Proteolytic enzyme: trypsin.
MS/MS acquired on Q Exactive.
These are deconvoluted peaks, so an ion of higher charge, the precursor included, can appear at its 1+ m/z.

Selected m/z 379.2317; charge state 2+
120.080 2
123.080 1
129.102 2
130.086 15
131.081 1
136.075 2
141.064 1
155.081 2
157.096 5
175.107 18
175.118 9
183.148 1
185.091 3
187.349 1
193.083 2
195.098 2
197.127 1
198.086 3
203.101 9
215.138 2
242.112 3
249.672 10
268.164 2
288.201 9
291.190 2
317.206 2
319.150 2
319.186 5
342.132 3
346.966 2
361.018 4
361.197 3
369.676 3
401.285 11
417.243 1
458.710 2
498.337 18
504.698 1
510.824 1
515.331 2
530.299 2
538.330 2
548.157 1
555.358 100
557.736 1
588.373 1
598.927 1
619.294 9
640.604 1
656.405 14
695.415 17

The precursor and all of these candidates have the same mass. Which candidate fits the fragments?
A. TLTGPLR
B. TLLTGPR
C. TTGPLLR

C, sequence TTGPLLR. Compare the matched b and y ions: 4 for A, 3 for B and 8 for C.

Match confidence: confident
Fragment annotation: 155.081 -> internal-GP, 175.107 -> a2, 175.118 -> y1, 185.091 -> b2-18, 203.101 -> b2, 242.112 -> b3-18, 249.672 -> y4^2, 268.164 -> internal-GPL, 288.201 -> y2, 401.285 -> y3, 498.337 -> y4, 538.330 -> y5-17, 555.358 -> y5, 656.405 -> y6